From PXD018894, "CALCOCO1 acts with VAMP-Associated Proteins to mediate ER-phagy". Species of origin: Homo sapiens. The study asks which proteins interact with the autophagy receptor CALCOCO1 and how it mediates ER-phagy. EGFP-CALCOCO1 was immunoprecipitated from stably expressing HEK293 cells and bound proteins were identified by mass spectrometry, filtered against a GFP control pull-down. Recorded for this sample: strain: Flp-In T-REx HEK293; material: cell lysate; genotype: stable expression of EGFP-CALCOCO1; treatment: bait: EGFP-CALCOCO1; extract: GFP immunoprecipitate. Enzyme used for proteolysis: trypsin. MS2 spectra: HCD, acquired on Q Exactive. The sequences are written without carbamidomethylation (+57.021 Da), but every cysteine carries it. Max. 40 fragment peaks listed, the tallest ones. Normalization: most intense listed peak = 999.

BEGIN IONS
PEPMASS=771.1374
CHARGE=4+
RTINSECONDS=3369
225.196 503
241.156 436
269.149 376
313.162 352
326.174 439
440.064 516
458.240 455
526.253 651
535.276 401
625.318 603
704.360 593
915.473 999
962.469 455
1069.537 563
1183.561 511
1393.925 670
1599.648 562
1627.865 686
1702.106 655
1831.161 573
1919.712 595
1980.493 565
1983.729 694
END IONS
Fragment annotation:
ion	m/z
a2	241.156
b2	269.149
y10²⁺	458.240
b4	526.253
y12²⁺	535.276
b5	625.318
y7	704.360
y10	915.473
y12	1069.537
First choice: (+26)-ELEQVCNPIISGLYQGAGGPGPGGFGAQGPK, 40%; something unlisted, 60%
Measured neutral mass: 3080.520 Da